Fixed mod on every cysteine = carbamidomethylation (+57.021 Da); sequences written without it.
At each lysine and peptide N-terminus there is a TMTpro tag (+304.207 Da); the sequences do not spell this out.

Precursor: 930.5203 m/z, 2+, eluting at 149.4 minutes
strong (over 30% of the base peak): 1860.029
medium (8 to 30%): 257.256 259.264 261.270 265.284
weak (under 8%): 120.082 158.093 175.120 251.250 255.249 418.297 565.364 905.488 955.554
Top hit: LFIYNPTSGAFLGR
Reliability: 0.90
Mass error: -0.3 ppm
Matched intensity: 68%
Cleavages seen: 4 of 13
From protein: Sodium/potassium-transporting ATPase subunit beta (Atp1b3, A0A8C2M508)
Protein positions: 18-31
Species: Cricetulus griseus
Order taken from the database: I3-N5, P6-G13
Ions assigned: F immonium at 120.082; y1-NH3 at 158.093; y1 at 175.120; b1 at 418.297; b2 at 565.364; y9 at 905.488; b5 at 955.554; p at 1860.029

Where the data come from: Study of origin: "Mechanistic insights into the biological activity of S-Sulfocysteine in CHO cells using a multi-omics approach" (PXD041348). Species of origin: Cricetulus griseus. Proteolysis: trypsin. Data acquired on timsTOF Pro.